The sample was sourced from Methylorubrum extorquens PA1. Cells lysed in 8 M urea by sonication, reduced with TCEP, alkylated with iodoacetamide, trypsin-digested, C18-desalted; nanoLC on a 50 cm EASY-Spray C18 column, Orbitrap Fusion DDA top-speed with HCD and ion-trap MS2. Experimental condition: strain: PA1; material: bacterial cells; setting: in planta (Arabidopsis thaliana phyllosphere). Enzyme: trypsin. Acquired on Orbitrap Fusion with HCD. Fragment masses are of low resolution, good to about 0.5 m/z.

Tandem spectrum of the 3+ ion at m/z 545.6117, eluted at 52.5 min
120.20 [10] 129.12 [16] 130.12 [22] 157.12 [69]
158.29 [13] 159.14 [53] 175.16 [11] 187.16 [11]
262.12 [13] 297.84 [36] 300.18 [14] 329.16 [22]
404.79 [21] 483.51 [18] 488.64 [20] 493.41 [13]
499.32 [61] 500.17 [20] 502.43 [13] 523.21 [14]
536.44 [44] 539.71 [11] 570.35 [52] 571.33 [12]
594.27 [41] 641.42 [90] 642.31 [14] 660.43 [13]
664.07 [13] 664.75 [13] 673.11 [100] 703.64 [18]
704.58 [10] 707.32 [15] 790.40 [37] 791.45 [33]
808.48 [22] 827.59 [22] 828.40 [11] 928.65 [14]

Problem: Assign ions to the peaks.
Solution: 641.42 -> y6, 157.12 -> y1-H2O, 499.32 -> y4, 159.14 -> imm(W), 570.35 -> y5, 594.27 -> b5, 790.40 -> b7-H2O, 297.84 -> b5^2+, 808.48 -> b7, 827.59 -> y7, 404.79 -> b7^2+, 500.17 -> y4 13C, 707.32 -> b6, 523.21 -> b4, 928.65 -> y8, 642.31 -> y6 13C, 262.12 -> b4^2+, 660.43 -> y12-H2O^2+, 571.33 -> y5 13C, 828.40 -> y7 13C, 539.71 -> p-H2O^3+, 175.16 -> y1

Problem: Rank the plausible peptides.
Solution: HC[+57.0215]PQALTWAAPNLR
Probability: 99%
Alternative assignments: none in contention